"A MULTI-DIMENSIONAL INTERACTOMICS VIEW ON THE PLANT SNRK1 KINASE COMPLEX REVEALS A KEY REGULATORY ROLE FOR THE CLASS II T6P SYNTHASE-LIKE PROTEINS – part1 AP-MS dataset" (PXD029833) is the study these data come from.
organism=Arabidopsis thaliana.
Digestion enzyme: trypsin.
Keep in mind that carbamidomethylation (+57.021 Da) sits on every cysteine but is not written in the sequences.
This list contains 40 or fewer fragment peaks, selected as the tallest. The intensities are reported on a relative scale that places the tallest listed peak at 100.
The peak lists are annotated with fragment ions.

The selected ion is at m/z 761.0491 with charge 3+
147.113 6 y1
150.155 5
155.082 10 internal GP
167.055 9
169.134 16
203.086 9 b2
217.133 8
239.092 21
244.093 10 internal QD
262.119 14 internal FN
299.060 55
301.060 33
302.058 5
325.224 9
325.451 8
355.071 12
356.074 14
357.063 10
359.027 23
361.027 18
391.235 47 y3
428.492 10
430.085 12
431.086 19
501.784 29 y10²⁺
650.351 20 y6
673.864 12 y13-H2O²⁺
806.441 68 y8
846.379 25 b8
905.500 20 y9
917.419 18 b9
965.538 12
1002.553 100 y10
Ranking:
- MAGPFQDVAFNTPVGVTSAPFK	fairly high, 90%
PTMs: none
Elemental formula: C105H157N25O30S
Intensity explained: 57%
Backbone bonds with an ion: 9 of 21
Source protein: Peptidyl-prolyl cis-trans isomerase (At1g26550, A0A178WE75)
Location: 106-127